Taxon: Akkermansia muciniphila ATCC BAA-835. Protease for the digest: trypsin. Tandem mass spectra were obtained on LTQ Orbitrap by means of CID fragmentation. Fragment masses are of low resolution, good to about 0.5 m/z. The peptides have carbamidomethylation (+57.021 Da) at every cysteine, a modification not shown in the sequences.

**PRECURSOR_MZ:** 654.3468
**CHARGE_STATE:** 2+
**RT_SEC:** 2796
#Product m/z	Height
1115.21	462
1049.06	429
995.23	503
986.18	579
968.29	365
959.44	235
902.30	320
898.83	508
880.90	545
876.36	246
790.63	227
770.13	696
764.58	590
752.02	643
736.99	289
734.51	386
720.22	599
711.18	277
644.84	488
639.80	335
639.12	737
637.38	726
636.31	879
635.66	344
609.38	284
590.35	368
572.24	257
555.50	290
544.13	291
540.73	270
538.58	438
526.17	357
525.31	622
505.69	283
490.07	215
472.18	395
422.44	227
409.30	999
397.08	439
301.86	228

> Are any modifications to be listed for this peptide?
No, none to report.

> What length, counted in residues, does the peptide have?
It contains 11 residues.

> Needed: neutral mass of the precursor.
With 1.00728 as the proton mass, (m/z − 1.00728) × 2 = 1306.679 Da.

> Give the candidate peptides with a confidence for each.
EATLELLESFR
Match probability: 0.99

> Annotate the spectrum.
409.30 y3, 764.58 y6, 544.13 b5